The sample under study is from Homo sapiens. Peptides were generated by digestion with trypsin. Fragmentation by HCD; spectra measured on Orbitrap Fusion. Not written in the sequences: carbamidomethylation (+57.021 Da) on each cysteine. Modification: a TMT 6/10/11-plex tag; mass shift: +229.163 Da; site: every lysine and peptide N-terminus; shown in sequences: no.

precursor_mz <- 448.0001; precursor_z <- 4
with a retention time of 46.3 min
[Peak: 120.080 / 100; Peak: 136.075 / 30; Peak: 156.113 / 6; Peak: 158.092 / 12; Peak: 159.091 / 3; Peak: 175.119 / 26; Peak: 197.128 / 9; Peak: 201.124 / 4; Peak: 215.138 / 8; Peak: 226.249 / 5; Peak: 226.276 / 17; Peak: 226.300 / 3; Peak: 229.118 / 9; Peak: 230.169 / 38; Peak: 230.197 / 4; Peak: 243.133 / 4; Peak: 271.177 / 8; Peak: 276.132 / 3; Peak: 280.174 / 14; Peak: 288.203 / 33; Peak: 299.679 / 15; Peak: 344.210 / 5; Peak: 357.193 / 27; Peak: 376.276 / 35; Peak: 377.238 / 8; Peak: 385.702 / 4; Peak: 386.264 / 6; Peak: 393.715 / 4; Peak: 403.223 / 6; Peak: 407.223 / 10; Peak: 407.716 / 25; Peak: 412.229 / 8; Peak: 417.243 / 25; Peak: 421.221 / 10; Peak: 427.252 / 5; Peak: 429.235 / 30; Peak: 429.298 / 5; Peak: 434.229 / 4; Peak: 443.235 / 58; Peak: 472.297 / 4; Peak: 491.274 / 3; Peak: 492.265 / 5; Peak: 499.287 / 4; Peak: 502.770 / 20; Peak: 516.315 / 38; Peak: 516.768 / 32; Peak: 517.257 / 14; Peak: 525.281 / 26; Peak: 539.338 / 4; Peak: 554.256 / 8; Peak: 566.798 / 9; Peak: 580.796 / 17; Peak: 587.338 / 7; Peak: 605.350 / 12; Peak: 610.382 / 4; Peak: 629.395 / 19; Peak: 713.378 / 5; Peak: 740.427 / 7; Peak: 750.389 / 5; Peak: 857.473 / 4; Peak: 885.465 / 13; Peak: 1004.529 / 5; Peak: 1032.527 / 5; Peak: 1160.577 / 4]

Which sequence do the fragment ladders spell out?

Charge 4+ and m/z 448.0001 put the neutral mass of the precursor at 1787.971 Da.

y ions, from the C-terminus, starting at water plus a proton (19.018):
y1 175.119: +156.101 = R
y2 288.203: +113.084 = L/I
y3 417.243: +129.040 = E
y4 516.315: +99.072 = V
y5 629.395: +113.080 = L/I
Last y ion to MH+: 1159.58 = an unassigned stretch

Reading from the N-terminal end, the b series starts at a proton (1.007):
b1 386.264: +385.257 = R with the terminal +229.16
b 713.378: +327.114 = an unassigned stretch
b 885.465: +172.087 = a gap that fits A + T (order open)
b 1032.527: +147.062 = F
b 1160.577: +128.050 = Q

Reading, N- to C-terminus: R[327.114][172.087]FQLVELR (unresolved stretches are given as masses). I and L are not distinguished.

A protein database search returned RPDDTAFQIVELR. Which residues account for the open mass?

327.114: PDD, 327.107 by calculation
172.087: TA, 172.085 by calculation
Whole peptide: calculated 1787.973 Da, measured 1787.971.

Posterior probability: 0.99
Ions assigned:
imm(F)	120.08
y1-NH3	158.09
y1	175.12
int. VE-CO	201.12
int. EL-CO	215.14
int. VE	229.12
tag ion	230.17
int. EL	243.13
y2-NH3	271.18
int. FQ	276.13
y2	288.20
b3++	299.68
b4++	357.19
b1	386.26
b5++	407.72
y3	417.24
b6-H2O++	434.23
b6++	443.24
y4-NH3	499.29
y4	516.32
b7++	516.77
b8++	580.80
y5	629.40
b4	713.38
y6-NH3	740.43
b6	885.47
a7	1004.53
b7	1032.53
b8	1160.58